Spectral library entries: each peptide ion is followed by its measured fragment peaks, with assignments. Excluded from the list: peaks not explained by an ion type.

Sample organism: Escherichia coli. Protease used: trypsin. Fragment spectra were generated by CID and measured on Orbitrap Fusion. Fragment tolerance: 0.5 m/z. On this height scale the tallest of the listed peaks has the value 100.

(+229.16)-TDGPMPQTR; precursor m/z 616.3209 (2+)
331.2;3 "b1", 446.3;75 "b2", 484.2;4 "y4-NH3", 501.2;4 "y4",
503.3;4 "b3", 607.5;24 "p-H2O 2+", 703.3;4 "a5", 729.3;3 "y6",
731.3;20 "b5", 786.3;100 "y7", 787.4;17 "y7 isotope", 901.4;5 "y8",
956.5;6 "b7", 1057.5;5 "b8"
P(correct): 99%

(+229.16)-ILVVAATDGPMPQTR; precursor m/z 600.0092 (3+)
343.2;14 "b1", 365.2;15 "y6 2+", 393.8;18 "y7 2+", 440.3;19 "b7-H2O 2+",
501.3;100 "y4", 555.4;18 "b3", 574.9;21 "b10-H2O 2+", 594.1;50 "p-H2O 3+",
654.4;24 "b4", 725.5;31 "b5", 729.3;46 "y6", 786.4;51 "y7",
787.3;14 "y7 isotope", 796.5;30 "b6", 812.4;38 "b14 2+", 901.4;19 "y8",
1012.6;15 "b8", 1069.6;28 "b9"
P(correct): 99%

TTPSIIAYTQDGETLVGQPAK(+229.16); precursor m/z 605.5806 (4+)
203.0;8 "b2", 272.7;63 "y3 2+", 376.2;11 "y1", 414.6;8 "y6 2+",
447.3;12 "y2", 471.2;8 "y7 2+", 482.3;11 "b5-H2O", 500.3;13 "b5",
522.0;17 "y8 2+", 544.3;100 "y3", 545.3;31 "y3 isotope", 595.3;17 "b6-H2O",
613.3;11 "b6", 666.3;8 "b7-H2O", 672.3;22 "y4 or y11 2+", 684.3;12 "b7",
712.4;10 "y5-NH3", 729.3;15 "y5", 736.7;32 "y12 2+", 740.0;41 "b14 2+",
796.5;17 "b15 2+", 829.4;8 "b8-H2O", 845.9;28 "b16 2+", 847.4;17 "b8",
848.4;11 "b8 isotope", 929.4;7 "b18-H2O 2+"
P(correct): 99%

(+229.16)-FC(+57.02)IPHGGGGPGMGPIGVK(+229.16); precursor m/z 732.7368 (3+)
376.3;21 "y1", 528.5;18 "b8 2+", 532.3;40 "y3", 533.3;9 "y3 isotope",
537.2;11 "b2", 543.2;36 "y9 2+", 556.8;25 "b9 2+", 633.8;35 "b11 2+",
650.3;32 "b3", 651.4;16 "b3 isotope", 690.4;12 "b12-H2O 2+", 699.8;100 "b12 2+",
742.5;29 "y5", 743.5;16 "y5 isotope", 774.0;22 "y15 2+", 799.5;75 "y6",
800.5;39 "y6 isotope", 833.2;29 "b15 2+", 884.4;27 "b5", 885.4;16 "b5 isotope",
911.2;22 "b17 2+", 930.6;12 "y7", 987.5;8 "y8", 1084.7;12 "y9",
1085.6;10 "y9 isotope", 1112.5;14 "b9", 1113.6;10 "b9 isotope"
P(correct): 99%